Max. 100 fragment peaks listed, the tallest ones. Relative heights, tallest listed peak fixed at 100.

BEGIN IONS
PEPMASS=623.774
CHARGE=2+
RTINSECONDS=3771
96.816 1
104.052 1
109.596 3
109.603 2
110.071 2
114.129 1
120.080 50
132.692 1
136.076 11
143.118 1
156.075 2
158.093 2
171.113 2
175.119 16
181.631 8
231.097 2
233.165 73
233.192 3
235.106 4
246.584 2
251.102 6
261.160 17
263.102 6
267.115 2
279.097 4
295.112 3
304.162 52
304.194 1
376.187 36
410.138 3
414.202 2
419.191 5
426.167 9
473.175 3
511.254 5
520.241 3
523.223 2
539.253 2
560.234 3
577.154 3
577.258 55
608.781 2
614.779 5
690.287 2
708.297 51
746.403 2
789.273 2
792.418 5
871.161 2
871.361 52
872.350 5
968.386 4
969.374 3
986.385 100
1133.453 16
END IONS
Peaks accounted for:
104.052	imm(M)
120.080	imm(F)
136.076	imm(Y)
158.093	y1-NH3
175.119	y1
233.165	a2
235.106	internal-FD-CO
251.102	internal-DY-CO
261.160	b2
263.102	internal-FD
267.115	internal-YM-CO
279.097	internal-DY
295.112	internal-YM
304.162	y2
376.187	b3
410.138	internal-DYM
419.191	y3
426.167	internal-FDY
511.254	a4
520.241	y4
539.253	b4
560.234	y5-NH3
577.258	y5
690.287	y6-H2O
708.297	y6
871.361	y7
968.386	y8-H2O
986.385	y8
1133.453	y9
Interpretation: LFDYMGTDER
Confidence: 99%
Close rivals: none
PTMs: none; Calculated monoisotopic mass: 1245.5336 Da; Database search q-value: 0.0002; Order not shown by the fragments: none

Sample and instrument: The sample under study is from Arabidopsis thaliana. For digestion, trypsin was used. Instrument: Orbitrap Fusion; fragmentation: HCD.